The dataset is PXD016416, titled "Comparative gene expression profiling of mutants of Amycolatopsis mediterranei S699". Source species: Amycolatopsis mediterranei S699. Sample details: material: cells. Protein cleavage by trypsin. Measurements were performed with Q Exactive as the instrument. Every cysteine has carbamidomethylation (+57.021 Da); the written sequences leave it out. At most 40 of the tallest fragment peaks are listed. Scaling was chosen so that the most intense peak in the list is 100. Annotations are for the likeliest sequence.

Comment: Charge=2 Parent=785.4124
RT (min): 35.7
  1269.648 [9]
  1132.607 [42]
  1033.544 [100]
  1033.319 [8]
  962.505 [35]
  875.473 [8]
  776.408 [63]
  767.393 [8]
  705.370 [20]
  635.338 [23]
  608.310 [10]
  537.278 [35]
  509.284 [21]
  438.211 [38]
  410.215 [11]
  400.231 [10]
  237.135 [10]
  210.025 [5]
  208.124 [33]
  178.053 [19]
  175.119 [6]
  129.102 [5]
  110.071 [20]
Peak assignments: y1 (175.119), y4 (400.231), y7 (705.370), y8 (776.408), y9 (875.473), y10 (962.505), y11 (1033.544), y12 (1132.607), y13^2 (635.338), b5 (438.211), b6 (537.278), b7 (608.310), a5 (410.215), a6 (509.284), int VH (237.135), immonium H (110.071)
Proposed peptides:
1. GSGVHVASVATGFPAGR (almost certain)
Mods: none; Molecular formula: C68H108N22O21; Error: +2.7 ppm; Intensity explained: 84%; Cleavages seen: 9 of 16; Protein's organism: Amycolatopsis mediterranei; Measured neutral mass: 1568.810 Da; Residues the ladder does not order: G1-V4, T11-F13, P14-G16